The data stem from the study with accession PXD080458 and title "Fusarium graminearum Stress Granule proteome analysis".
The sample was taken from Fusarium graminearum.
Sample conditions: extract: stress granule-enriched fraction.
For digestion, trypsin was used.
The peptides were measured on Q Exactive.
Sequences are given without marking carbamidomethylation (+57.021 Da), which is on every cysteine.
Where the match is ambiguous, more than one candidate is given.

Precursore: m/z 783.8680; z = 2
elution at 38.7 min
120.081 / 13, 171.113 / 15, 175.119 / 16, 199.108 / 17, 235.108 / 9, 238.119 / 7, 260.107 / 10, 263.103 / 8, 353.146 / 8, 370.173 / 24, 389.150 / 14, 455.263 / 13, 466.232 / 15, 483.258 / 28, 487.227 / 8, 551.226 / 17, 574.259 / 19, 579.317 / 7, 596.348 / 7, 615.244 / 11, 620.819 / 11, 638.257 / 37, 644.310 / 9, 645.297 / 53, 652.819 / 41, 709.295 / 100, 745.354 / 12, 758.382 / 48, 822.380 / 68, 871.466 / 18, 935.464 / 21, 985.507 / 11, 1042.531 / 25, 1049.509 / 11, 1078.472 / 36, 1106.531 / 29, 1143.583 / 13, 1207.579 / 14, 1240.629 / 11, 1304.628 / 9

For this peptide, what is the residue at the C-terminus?
R, that is, arginine.

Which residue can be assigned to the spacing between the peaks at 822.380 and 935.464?
A residue mass of 113.084, that of leucine or isoleucine (L/I), matches the observed gap of 113.084.

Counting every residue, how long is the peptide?
It contains 15 residues.

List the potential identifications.
FDPTGNLIASGGM(+15.99)DR (prob. 99%)

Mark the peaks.
m/z 120.081: imm. F
m/z 171.113: int(PT-CO)
m/z 175.119: y1
m/z 199.108: int(PT)
m/z 235.108: a2
m/z 263.103: b2
m/z 370.173: int(PTGN)
m/z 483.258: int(PTGNL)
m/z 487.227: y5-CH4SO
m/z 551.226: y5
m/z 574.259: y6-CH4SO
m/z 615.244: b6-NH3
m/z 620.819: y13-CH4SO 2+
m/z 638.257: y6
m/z 644.310: y13-NH3 2+
m/z 645.297: y7-CH4SO
m/z 652.819: y13 2+
m/z 709.295: y7
m/z 745.354: b7
m/z 758.382: y8-CH4SO
m/z 822.380: y8
m/z 871.466: y9-CH4SO
m/z 935.464: y9
m/z 985.507: y10-CH4SO
m/z 1042.531: y11-CH4SO
m/z 1049.509: y10
m/z 1106.531: y11
m/z 1143.583: y12-CH4SO
m/z 1207.579: y12
m/z 1240.629: y13-CH4SO
m/z 1304.628: y13

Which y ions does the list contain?
y1, y5, y6, y7, y8, y9, y10, y11, y12 and y13.

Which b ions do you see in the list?
b2 and b7.

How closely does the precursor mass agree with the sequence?
The calculated m/z comes out at 783.8645, for an error of +4.5 ppm.

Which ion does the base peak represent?
The peak at m/z 709.295 is the ion y7, which here means the last 7 residues (ASGGMDR), charge 1+.